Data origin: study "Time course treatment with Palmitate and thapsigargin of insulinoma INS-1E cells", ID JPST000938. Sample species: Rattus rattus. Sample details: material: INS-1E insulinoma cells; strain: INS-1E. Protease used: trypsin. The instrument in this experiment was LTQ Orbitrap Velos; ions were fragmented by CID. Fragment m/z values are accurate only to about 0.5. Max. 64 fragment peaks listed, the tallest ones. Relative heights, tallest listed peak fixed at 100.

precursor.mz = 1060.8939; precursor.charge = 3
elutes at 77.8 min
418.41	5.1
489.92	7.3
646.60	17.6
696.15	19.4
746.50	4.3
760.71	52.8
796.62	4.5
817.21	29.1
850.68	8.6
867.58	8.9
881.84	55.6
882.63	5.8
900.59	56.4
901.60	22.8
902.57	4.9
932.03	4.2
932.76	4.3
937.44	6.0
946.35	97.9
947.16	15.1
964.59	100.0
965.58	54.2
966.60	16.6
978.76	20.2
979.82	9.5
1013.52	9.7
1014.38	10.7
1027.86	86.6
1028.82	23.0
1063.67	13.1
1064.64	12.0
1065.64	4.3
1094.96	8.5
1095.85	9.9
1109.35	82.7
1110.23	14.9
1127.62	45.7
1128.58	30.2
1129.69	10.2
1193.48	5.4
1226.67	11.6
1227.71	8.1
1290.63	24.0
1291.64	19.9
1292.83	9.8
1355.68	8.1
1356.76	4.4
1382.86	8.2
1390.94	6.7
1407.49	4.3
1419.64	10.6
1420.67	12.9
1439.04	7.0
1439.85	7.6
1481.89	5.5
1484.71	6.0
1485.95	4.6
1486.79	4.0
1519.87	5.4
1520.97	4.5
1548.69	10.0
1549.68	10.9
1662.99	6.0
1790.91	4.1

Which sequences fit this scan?
(+304.21)-LK(+304.21)QPSEVELEEYYPAFLDM(+15.99)VR
Posterior probability: 99%

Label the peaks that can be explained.
418.41 [b1], 489.92 [b3++], 646.60 [b6++], 696.15 [b7++], 760.71 [b8++], 796.62 [y6], 817.21 [b9++], 850.68 [b2], 867.58 [y7], 881.84 [b10++], 946.35 [b11++], 964.59 [y8], 965.58 [y8 13C], 978.76 [b3], 979.82 [b3 13C], 1027.86 [b12++], 1109.35 [b13++], 1127.62 [y9], 1128.58 [y9 13C], 1193.48 [b15++], 1290.63 [y10], 1291.64 [y10 13C], 1390.94 [b7], 1419.64 [y11], 1519.87 [b8], 1520.97 [b8 13C], 1548.69 [y12], 1549.68 [y12 13C], 1790.91 [y14]

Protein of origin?
SIN3 transcription regulator family member B (Sin3b, A0ABK0LBX2, Rattus norvegicus), residues 1154 to 1174 (other genes whose proteins hold it: 1).

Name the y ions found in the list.
y6, y7, y8, y9, y10, y11, y12 and y14.

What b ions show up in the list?
b1, b2, b3, b6, b7, b8, b9, b10, b11, b12, b13 and b15.

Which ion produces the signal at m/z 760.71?
m/z 760.71 corresponds to b8++, i.e. the first 8 residues (LKQPSEVE), charge 2+.